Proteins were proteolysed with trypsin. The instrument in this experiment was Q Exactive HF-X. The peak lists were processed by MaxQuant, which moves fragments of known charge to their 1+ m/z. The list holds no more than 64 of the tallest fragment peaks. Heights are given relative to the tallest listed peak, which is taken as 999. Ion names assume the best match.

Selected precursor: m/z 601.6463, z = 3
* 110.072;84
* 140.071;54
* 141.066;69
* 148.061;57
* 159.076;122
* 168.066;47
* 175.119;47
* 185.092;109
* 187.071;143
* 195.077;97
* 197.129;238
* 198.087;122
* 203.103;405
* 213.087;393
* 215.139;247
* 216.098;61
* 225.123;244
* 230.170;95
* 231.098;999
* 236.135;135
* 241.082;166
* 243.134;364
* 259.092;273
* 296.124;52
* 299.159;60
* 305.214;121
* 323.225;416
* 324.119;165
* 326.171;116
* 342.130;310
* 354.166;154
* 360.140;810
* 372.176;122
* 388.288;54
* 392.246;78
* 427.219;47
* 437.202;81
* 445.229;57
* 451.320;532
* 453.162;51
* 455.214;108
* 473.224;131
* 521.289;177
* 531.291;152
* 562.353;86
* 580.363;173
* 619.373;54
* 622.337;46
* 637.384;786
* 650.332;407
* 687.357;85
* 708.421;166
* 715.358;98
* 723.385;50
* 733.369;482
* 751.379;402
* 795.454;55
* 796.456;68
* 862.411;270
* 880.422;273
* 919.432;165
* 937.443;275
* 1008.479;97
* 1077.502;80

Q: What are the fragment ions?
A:
GAS-18 internal: 198.087
GAS internal: 216.098
whole tag: 305.214
EET-18 internal: 342.130
EET internal: 360.140
b1: 392.246
y1: 451.320
b2: 521.289
y2-18: 562.353
y2: 580.363
y3-18: 619.373
a3: 622.337
y3: 637.384
b3: 650.332
y4: 708.421
a4: 723.385
b4-18: 733.369
b4: 751.379
y5: 795.454
b5-18: 862.411
b5: 880.422
b6-18: 919.432
b6: 937.443
b7: 1008.479
b8-18: 1077.502

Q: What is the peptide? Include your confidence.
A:
* [TMTpro]-SEETEGASAGEK[TMTpro] | 99%

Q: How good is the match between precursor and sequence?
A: Error in ppm: -1.1 (calculated m/z 601.6470).